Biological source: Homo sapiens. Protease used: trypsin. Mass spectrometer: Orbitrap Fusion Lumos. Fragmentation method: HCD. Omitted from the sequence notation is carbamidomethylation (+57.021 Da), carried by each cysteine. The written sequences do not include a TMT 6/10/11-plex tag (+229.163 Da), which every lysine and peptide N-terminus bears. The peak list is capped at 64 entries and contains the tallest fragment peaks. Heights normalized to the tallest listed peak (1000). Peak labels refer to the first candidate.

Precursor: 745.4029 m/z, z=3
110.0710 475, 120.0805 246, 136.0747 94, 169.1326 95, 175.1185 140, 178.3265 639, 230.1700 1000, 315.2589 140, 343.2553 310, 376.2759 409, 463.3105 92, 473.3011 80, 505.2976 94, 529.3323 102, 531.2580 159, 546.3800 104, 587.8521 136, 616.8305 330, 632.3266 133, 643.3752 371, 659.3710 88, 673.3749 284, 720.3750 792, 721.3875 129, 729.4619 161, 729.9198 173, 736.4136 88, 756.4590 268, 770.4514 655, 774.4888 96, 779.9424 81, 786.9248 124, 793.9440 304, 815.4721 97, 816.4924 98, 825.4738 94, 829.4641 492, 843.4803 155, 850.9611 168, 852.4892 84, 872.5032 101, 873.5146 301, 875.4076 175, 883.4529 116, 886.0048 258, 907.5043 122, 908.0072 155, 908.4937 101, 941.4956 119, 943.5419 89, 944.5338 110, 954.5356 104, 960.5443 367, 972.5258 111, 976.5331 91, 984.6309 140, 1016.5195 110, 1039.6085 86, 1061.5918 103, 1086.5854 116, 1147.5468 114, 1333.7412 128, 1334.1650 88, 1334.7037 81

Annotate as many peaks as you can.
mz,ion
175.1185,y1 +R
729.4619,y6
816.4924,y7 +S
873.5146,y8 +G
960.5443,y9 +S
1061.5918,y10 +T
343.2553,b1 +I
529.3323,b2 +W
643.3752,b3 +N
756.4590,b4 +L
972.5258,b6 +SE
1086.5854,b7 +N
825.4738,b5-18
315.2589,a1
944.5338,a6
230.1700,cleaved tag

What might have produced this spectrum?
IWNLSENSTSGSTQLVLR
P(correct): 99%

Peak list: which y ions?
y1, y6, y7, y8, y9 and y10.